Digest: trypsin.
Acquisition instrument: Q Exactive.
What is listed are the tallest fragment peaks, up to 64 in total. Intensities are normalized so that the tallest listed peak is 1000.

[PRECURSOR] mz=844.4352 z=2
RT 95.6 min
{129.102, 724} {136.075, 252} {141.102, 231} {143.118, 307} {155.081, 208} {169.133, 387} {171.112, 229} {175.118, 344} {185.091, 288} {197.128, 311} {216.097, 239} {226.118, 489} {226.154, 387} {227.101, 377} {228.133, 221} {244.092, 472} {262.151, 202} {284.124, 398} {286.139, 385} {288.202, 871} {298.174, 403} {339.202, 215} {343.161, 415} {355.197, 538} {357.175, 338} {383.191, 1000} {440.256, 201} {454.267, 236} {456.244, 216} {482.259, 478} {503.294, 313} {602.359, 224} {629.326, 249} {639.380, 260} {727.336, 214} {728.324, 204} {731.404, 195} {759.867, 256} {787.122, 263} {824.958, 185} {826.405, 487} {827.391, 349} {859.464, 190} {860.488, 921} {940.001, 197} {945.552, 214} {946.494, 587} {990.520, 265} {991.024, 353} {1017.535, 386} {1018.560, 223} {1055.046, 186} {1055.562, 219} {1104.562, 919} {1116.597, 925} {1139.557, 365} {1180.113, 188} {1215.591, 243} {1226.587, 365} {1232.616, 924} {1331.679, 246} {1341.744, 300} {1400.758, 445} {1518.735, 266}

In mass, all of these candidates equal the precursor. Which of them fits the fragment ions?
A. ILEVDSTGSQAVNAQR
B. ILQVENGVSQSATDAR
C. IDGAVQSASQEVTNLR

C - IDGAVQSASQEVTNLR. Matched b and y ion counts: 1 for A, 1 for B and 14 for C.

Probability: 99%
Annotated peaks: 175.118 is y1; 288.202 is y2; 503.294 is y4; 602.359 is y5; 731.404 is y6; 859.464 is y7; 946.494 is y8; 1017.535 is y9; 1104.562 is y10; 1232.616 is y11; 1331.679 is y12; 286.139 is b3; 357.175 is b4; 456.244 is b5; 1215.591 is y11-NH3; 228.133 is int. GAV; 244.092 is int. DGA; 343.161 is int. DGAV